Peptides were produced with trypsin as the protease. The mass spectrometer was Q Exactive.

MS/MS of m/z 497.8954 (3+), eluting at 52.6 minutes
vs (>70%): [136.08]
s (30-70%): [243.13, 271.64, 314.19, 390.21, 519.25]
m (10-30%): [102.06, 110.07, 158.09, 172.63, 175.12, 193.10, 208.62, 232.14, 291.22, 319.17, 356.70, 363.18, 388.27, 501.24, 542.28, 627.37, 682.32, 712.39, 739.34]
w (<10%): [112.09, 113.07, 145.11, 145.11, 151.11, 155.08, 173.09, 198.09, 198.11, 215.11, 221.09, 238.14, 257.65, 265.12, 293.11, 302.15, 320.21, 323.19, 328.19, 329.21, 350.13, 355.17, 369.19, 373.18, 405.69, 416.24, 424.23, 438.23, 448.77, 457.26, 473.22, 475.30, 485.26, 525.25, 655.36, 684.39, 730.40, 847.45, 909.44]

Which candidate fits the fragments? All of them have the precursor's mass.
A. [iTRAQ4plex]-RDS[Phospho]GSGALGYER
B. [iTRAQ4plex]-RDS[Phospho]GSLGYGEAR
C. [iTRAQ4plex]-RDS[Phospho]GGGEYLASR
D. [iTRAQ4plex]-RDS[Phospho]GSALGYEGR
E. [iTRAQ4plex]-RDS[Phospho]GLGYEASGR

Select E ([iTRAQ4plex]-RDS[Phospho]GLGYEASGR). Counting the matched b and y ions gives 6 for A, 5 for B, 5 for C, 6 for D and 12 for E.

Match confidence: 99%
Assignments: 102.06 (immonium E) | 112.09 (immonium R-NH3) | 136.08 (immonium Y) | 145.11 (tag ion) | 151.11 (b1^2+) | 158.09 (y1-NH3) | 175.12 (y1) | 193.10 (int. GY-CO) | 208.62 (b2^2+) | 215.11 (y2-NH3) | 221.09 (int. GY) | 232.14 (y2) | 243.13 (b3-H3PO4^2+) | 265.12 (int. YE-CO) | 271.64 (b4-H3PO4^2+) | 293.11 (int. YE) | 302.15 (y3-NH3) | 319.17 (y3) | 328.19 (b5-H3PO4^2+) | 350.13 (int. GYE) | 356.70 (b6-H3PO4^2+) | 373.18 (y4-NH3) | 390.21 (y4) | 405.69 (b6^2+) | 416.24 (b2) | 438.23 (b7-H3PO4^2+) | 485.26 (b3-H3PO4) | 501.24 (y5-H2O) | 519.25 (y5) | 542.28 (b4-H3PO4) | 655.36 (b5-H3PO4) | 682.32 (y6) | 712.39 (b6-H3PO4) | 739.34 (y7) | 909.44 (y9)